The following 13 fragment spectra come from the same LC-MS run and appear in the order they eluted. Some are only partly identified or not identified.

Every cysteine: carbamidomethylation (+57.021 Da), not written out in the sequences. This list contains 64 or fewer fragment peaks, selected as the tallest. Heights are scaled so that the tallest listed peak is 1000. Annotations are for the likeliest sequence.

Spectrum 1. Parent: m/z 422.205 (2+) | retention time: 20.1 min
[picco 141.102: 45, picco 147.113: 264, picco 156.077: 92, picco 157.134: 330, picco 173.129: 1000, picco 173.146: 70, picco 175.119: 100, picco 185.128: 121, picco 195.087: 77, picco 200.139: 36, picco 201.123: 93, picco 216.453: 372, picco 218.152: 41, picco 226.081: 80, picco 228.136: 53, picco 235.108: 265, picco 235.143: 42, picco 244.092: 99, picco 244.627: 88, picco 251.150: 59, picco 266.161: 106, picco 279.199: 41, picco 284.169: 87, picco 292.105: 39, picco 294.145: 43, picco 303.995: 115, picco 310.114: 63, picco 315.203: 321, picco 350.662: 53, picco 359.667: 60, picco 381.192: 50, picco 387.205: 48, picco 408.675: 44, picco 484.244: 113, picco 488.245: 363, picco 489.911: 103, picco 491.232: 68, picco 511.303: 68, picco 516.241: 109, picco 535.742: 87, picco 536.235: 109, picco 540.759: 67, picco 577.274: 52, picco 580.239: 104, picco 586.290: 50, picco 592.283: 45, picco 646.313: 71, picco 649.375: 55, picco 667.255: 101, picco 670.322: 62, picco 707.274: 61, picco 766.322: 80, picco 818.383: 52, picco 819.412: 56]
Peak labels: none made
Suggested sequence: unassigned

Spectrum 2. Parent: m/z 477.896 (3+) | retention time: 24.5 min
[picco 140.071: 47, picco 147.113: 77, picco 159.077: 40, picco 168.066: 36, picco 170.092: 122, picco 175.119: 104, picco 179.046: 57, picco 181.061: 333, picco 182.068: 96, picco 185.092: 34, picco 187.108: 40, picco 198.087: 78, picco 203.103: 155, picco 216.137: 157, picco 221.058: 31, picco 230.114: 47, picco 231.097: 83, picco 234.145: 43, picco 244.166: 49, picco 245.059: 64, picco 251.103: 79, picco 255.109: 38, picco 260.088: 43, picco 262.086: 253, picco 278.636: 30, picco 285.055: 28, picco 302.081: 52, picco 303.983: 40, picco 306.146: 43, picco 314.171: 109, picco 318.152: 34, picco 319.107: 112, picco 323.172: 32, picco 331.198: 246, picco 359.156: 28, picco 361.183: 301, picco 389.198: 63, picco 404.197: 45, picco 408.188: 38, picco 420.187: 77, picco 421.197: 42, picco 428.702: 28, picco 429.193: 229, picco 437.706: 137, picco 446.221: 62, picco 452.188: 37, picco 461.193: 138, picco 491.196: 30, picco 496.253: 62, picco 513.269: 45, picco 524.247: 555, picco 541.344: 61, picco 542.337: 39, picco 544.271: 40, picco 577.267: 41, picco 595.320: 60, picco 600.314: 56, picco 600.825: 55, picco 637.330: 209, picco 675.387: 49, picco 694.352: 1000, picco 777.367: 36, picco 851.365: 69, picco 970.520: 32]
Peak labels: 175.119: y1; 577.267: y4; 421.197: y6++
Suggested sequence: QHIPDTYLCER
Confidence in the match: 0.55

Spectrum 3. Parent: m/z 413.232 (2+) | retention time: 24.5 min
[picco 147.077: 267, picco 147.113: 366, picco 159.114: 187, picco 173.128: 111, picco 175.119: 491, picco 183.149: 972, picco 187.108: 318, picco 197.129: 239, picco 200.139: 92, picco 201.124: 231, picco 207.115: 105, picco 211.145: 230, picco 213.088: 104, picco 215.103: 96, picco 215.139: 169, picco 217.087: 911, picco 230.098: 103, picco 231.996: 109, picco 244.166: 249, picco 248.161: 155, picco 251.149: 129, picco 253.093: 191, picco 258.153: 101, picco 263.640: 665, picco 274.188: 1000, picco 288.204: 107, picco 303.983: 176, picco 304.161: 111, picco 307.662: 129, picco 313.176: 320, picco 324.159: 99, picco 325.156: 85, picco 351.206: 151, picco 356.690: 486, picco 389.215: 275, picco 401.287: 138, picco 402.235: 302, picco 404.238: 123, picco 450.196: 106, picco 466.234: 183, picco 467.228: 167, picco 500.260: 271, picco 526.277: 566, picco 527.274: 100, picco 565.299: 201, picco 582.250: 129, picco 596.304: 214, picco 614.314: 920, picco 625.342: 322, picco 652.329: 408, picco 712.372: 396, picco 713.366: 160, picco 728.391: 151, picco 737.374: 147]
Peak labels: 175.119: y1; 274.188: y2; 389.215: y3; 526.277: y4; 263.640: y4++; 625.342: y5; 313.176: y5++; 712.372: y6; 356.690: y6++; 201.124: b2; 173.128: a2
Suggested sequence: LSVHDVR
Confidence in the match: 0.99
Mods: none | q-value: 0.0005 | Residues the ladder does not order: none

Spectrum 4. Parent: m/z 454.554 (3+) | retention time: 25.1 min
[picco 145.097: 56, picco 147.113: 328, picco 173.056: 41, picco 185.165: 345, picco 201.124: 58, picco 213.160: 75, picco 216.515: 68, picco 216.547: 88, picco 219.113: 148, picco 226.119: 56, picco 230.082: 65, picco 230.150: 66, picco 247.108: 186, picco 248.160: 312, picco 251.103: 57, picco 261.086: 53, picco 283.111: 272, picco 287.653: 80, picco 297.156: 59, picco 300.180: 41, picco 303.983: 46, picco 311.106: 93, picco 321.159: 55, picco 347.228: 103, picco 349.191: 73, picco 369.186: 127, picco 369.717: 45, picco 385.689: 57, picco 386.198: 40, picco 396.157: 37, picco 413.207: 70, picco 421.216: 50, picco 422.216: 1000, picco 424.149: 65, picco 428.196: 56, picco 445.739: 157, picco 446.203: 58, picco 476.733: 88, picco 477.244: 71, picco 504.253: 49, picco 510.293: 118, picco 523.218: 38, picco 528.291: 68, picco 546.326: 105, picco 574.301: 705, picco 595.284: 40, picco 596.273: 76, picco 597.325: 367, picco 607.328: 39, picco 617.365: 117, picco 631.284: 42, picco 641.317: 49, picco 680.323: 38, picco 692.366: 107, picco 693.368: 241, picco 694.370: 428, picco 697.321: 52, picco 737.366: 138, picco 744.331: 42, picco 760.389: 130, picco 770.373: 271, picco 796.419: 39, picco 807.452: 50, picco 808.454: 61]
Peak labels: 504.253: y4; 641.317: y5; 321.159: y5++; 421.216: y7++; 737.366: y6-NH3; 369.186: y6-NH3++; 476.733: y8-H2O++
Suggested sequence: EYVESLHQNSR
Confidence in the match: 0.90
Mods: none | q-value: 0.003 | Residues the ladder does not order: E1-E4, S5-L6, Q8-R11
Probably co-isolated: M[+15.9949]YSYVTK (2+, m/z 454.21): 147.113: y1; 248.160: y2; 311.106: b2; 347.228: y3; 510.293: y4; 597.325: y5; 760.389: y6

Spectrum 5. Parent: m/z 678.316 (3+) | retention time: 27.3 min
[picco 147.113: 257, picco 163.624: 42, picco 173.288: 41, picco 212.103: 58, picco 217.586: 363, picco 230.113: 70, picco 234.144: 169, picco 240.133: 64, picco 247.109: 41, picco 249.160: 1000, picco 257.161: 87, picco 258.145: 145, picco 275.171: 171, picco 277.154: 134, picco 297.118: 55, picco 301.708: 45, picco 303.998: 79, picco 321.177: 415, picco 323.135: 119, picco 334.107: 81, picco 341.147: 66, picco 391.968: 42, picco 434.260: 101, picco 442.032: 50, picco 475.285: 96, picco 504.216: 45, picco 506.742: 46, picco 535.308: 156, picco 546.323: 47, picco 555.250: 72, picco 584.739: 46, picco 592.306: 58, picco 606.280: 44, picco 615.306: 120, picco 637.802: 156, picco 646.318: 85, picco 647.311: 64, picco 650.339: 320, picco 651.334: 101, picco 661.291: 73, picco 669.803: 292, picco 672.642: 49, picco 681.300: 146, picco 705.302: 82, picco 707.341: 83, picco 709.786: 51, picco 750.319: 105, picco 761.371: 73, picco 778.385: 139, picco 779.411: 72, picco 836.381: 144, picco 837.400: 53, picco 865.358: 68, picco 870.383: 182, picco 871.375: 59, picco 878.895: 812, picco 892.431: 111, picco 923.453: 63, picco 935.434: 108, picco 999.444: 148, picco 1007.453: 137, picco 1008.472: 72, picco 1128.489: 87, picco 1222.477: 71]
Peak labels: none made
Suggested sequence: not identified

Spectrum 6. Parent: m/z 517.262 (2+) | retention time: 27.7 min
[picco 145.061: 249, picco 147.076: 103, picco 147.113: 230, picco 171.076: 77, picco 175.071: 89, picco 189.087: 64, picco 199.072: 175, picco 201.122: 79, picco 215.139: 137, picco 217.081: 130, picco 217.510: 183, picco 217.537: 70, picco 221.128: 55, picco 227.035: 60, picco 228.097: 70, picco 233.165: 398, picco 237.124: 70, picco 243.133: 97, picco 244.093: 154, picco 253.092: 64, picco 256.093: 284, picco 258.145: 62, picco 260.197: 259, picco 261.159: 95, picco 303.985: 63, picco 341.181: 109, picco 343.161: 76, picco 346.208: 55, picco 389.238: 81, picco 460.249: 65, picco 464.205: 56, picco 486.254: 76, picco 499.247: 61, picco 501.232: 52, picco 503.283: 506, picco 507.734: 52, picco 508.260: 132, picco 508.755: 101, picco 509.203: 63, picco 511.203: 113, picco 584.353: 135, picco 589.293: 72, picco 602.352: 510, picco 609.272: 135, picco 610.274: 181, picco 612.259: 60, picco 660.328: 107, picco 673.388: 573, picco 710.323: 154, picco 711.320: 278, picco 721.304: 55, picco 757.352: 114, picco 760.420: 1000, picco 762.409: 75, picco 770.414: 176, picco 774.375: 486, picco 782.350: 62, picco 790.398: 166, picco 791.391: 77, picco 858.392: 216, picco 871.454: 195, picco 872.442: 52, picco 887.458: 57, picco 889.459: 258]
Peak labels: 147.113: y1; 260.197: y2; 389.238: y3; 503.283: y4; 602.352: y5; 673.388: y6; 760.420: y7; 889.459: y8; 145.061: b2; 486.254: y4-NH3; 871.454: y8-H2O; 872.442: y8-NH3; 256.093: b3-H2O; 508.260: prec-H2O++; 189.087: SE-CO internal; 199.072: SE-H2O internal; 215.139: EL-CO internal; 217.081: SE internal; 243.133: EL internal; 244.093: NE internal; 258.145: SAV internal; 343.161: VNE internal
Suggested sequence: GSESAVNELK
Confidence in the match: 0.99
Mods: none | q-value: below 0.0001 | Residues the ladder does not order: G1-S2
Probably co-isolated: FLNAENAQK (2+, m/z 517.77): 261.159: b2; 346.208: y3; 460.249: y4; 589.293: y5; 660.328: y6; 774.375: y7; 887.458: y8

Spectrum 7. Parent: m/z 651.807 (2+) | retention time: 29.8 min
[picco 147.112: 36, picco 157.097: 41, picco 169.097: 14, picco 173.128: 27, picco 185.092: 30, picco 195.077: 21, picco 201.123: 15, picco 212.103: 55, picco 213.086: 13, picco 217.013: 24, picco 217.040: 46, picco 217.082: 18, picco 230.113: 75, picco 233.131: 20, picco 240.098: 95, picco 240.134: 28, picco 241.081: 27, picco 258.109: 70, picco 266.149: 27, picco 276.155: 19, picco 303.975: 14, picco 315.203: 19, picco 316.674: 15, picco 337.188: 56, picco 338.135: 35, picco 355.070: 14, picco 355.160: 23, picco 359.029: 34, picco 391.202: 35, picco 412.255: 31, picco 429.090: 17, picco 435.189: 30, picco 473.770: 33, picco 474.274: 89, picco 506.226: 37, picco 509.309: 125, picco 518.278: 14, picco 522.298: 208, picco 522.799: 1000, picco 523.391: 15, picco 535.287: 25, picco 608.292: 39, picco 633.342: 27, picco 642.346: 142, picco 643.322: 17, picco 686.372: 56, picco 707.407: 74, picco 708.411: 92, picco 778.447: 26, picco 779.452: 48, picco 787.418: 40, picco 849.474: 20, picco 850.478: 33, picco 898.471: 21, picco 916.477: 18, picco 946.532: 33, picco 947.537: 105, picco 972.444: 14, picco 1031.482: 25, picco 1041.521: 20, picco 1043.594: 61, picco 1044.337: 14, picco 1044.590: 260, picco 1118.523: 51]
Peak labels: 147.112: y1; 276.155: y2; 518.278: y4; 686.372: y6; 787.418: y7; 1031.482: y9; 1118.523: y10; 608.292: y11++; 185.092: b2; 157.097: a2
Suggested sequence: SPSDETPALEEK
Confidence in the match: 0.90
Mods: none | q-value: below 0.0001 | Residues the ladder does not order: D4-E5, P7-A8, L9-E10
Probably co-isolated: QEPPAAPTPPPAK (2+, m/z 650.85): 258.109: b2; 315.203: y3; 355.160: b3; 412.255: y4; 509.309: y5; 707.407: y7; 778.447: y8; 946.532: y10; 1043.594: y11

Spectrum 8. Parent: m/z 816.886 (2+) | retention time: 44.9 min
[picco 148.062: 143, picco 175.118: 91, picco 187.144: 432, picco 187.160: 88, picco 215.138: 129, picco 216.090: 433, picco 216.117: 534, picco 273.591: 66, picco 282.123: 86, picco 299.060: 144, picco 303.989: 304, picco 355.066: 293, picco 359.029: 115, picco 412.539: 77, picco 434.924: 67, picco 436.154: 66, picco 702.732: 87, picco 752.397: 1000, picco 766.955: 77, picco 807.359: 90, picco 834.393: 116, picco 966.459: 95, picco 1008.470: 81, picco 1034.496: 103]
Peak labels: none made
Suggested sequence: none found

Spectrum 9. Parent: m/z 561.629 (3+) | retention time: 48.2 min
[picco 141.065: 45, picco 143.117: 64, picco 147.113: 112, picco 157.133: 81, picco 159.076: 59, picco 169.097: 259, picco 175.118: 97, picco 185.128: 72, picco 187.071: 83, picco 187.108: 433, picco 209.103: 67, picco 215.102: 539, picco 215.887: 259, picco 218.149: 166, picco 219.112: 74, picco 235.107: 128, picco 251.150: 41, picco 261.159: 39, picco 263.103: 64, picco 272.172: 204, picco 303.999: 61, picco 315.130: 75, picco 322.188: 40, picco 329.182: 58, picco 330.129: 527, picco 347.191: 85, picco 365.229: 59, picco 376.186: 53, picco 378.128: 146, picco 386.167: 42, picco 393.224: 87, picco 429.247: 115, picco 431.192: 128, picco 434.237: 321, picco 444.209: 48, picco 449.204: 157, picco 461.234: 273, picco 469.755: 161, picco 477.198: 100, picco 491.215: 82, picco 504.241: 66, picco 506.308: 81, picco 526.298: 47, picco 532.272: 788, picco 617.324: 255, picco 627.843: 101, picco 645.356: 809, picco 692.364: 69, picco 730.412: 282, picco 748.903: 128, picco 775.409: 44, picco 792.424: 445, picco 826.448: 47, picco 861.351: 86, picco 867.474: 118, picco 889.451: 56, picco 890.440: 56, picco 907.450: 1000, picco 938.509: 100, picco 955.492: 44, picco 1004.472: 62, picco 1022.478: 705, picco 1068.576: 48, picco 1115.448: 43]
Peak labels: 147.113: y1; 429.247: y4; 627.843: y11++; 692.364: y12++; 748.903: y13++; 187.071: b2; 826.448: b7; 159.076: a2
Suggested sequence: GELEIQRDALEPGQK
Confidence in the match: 0.90
Mods: none | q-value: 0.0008 | Residues the ladder does not order: G1-E2, I5-R7, D8-E11, P12-Q14

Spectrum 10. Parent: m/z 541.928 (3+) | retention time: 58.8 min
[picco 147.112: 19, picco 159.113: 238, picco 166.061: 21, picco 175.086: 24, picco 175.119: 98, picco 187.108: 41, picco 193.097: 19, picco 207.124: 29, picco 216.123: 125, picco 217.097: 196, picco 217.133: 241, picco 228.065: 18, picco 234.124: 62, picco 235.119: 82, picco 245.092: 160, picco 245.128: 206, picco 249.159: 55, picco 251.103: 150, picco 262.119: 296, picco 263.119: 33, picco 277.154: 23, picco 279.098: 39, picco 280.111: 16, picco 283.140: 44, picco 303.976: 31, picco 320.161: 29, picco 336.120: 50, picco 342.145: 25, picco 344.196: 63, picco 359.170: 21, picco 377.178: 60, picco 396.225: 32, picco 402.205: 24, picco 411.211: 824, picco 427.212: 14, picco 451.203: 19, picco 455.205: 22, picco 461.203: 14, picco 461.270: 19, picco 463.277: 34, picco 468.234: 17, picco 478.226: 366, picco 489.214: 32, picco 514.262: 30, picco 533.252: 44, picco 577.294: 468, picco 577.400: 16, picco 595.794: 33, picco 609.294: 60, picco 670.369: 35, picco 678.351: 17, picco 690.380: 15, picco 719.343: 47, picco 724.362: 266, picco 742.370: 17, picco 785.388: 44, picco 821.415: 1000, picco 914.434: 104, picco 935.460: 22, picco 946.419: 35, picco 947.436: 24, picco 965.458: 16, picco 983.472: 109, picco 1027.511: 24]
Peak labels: 147.112: y1; 983.472: y7; 609.294: y9++; 719.343: y11++; 187.108: b2; 965.458: y7-H2O; 159.113: a2
Suggested sequence: SVGYPHPEWTWHK
Confidence in the match: 0.90
Mods: none | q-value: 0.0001 | Residues the ladder does not order: S1-V2, G3-Y4, P5-H6, P7-H12
Probably co-isolated: FNPFVTSDR (2+, m/z 541.77): 175.119: y1; 262.119: b2; 359.170: b3; 377.178: y3; 478.226: y4; 577.294: y5; 724.362: y6; 821.415: y7; 935.460: y8

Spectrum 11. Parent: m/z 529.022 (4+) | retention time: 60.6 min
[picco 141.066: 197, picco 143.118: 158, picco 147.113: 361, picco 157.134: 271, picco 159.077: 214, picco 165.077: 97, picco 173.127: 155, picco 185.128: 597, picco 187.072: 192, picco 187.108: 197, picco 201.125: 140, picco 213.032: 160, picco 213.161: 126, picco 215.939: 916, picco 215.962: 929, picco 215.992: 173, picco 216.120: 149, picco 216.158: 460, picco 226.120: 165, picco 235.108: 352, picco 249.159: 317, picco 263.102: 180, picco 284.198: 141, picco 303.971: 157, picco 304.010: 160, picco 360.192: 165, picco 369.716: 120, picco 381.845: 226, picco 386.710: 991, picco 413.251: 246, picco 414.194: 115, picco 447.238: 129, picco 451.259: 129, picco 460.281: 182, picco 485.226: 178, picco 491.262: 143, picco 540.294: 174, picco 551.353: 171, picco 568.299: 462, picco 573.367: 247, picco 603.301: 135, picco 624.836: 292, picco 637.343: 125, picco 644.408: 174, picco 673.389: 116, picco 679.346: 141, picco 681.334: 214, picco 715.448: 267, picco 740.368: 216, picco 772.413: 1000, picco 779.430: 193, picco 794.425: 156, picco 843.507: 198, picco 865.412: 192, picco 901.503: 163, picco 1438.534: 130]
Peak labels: 147.113: y1; 603.301: y6; 740.368: y7; 491.262: y9++; 360.192: y10+++; 568.299: y11++; 624.836: y12++; 187.072: b2; 865.412: b8; 159.077: a2
Suggested sequence: GEEEHLGILGPQLHANVGDK
Confidence in the match: 0.90
Mods: none | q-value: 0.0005 | Residues the ladder does not order: G1-E2, E3-I8, Q12-L13, A15-D19

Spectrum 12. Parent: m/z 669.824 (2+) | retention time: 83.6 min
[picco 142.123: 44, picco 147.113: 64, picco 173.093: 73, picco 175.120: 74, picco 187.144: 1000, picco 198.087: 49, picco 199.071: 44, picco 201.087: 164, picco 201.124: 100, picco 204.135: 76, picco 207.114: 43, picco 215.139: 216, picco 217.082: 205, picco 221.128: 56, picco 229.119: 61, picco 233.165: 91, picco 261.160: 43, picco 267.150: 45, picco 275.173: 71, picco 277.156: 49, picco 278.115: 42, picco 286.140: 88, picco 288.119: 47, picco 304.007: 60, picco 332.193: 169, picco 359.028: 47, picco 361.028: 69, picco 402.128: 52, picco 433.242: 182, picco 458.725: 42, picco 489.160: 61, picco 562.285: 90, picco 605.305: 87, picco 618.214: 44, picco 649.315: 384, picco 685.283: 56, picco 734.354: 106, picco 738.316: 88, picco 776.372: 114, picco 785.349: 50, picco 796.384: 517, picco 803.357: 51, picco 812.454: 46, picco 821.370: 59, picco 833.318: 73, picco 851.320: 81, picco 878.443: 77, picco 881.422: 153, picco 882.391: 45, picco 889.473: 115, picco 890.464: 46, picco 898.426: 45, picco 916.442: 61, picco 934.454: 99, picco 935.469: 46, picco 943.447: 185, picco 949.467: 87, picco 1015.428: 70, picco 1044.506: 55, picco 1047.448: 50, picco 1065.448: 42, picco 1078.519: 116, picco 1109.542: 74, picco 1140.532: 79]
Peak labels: none made
Suggested sequence: not identified

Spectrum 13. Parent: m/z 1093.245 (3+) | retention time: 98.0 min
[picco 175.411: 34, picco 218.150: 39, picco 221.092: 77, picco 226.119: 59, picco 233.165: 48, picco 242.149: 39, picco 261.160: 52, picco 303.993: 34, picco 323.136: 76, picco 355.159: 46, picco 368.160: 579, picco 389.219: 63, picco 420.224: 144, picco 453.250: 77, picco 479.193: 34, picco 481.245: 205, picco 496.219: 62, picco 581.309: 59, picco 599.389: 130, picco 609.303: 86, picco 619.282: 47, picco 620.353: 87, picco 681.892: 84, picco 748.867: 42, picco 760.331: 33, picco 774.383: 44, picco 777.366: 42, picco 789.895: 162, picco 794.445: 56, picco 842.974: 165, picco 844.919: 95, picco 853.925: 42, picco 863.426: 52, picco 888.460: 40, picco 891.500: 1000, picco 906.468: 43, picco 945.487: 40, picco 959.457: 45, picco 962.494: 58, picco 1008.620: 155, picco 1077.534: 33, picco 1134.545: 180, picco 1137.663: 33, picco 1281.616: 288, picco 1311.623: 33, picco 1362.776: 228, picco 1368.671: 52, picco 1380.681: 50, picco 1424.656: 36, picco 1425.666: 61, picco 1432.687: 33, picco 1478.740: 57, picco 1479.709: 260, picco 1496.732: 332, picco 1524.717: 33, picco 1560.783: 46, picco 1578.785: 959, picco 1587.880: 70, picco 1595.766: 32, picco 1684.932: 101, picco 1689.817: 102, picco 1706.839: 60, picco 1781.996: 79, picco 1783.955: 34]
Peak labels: 599.389: y5; 1008.620: y9; 1137.663: y10; 1362.776: y12; 681.892: y12++; 1587.880: y14; 794.445: y14++; 1684.932: y15; 842.974: y15++; 1781.996: y16; 891.500: y16++; 777.366: b7; 1368.671: b12; 1496.732: b13; 748.867: b13++; 760.331: b7-NH3; 1479.709: b13-NH3; 355.159: PQE internal; 420.224: QPPP internal
Suggested sequence: QASQHPQPLSFFQPPPQPQEPQALPTLLR
Confidence in the match: 0.90
Mods: none | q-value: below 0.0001 | Residues the ladder does not order: Q1-Q7, P8-F12, P16-Q17, P18-Q19, P21-L24, P25-R29

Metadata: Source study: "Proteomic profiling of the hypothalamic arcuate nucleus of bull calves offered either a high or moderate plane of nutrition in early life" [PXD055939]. The sample was taken from Bos taurus. The study asks how a high versus moderate plane of nutrition from 2 to 12 weeks of age affects the proteome of the hypothalamic arcuate nucleus in dairy bull calves, in the context of earlier reproductive development. Arcuate nucleus tissue was collected at 12 weeks of age from calves in both diet groups and analysed by label-free proteomics, alongside miRNA and mRNA sequencing. Tissue homogenised with beads, protein extracted and digested with the PreOmics iST kit; peptides in 3% acetonitrile/0.1% formic acid analysed by label-free nanoLC-MS/MS on an M-Class UPLC coupled to a Q Exactive HF-X; MaxQuant/Andromeda search. Sample conditions: material: hypothalamic arcuate nucleus. Proteins were subjected to digestion with trypsin. Spectra were acquired by HCD fragmentation.